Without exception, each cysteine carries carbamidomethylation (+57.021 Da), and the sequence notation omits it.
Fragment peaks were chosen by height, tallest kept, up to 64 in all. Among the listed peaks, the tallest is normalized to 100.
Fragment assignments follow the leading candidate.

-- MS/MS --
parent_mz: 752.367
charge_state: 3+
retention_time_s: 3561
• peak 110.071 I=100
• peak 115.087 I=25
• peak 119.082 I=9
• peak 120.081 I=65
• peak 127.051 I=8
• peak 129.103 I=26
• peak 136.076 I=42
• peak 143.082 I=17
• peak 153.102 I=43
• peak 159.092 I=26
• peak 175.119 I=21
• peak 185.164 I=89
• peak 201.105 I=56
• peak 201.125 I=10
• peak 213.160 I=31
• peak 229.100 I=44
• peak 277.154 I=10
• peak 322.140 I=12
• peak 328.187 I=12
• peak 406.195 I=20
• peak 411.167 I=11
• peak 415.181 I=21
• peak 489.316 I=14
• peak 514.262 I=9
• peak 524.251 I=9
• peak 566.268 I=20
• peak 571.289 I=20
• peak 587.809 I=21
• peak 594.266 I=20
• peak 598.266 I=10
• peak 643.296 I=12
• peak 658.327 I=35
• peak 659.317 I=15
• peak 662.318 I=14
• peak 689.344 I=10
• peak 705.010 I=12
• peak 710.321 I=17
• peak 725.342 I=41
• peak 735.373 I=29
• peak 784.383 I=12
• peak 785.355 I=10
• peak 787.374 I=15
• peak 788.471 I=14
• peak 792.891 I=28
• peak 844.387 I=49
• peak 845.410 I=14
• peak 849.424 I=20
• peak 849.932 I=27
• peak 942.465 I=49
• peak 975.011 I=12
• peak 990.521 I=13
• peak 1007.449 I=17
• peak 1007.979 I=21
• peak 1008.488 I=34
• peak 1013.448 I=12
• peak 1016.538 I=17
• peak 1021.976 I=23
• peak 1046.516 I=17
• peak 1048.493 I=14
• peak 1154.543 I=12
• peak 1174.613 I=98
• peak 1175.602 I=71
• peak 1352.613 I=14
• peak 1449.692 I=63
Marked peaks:
110.071 H immonium
120.081 F immonium
136.076 Y immonium
175.119 y1
185.164 a2
213.160 b2
328.187 b3
571.289 y5
658.327 y6
725.342 y13^2
785.355 y14-17^2
787.374 y7
844.387 y8
1007.449 y9
1013.448 y18-17^2
1021.976 y18^2
1154.543 y10
1352.613 y12
1449.692 y13
Leading candidate: IVDLNNHPPTFYGESGPQNR (99%)
Elemental formula: C99H147N29O32
Monoisotopic mass: 2254.0767 Da
Share of listed intensity explained: 40%
Cleavages seen: 11 of 19
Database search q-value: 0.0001
Order taken from the database: I1-V2, L4-H7, P9-T10, G16-N19

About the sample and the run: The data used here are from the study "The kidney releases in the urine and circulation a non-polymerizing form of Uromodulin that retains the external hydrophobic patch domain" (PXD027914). The origin of the sample is Homo sapiens. The study asks whether a non-polymerizing form of uromodulin that keeps the external hydrophobic patch (THP+EHP) exists in urine and serum. Uromodulin was immunoprecipitated from human urine (after removing polymerizing THP) or from serum and digested with trypsin or chymotrypsin to map its C terminus by LC-MS/MS with different fragmentation modes. Proteins were digested with trypsin. The technique used to fragment the peptides was HCD.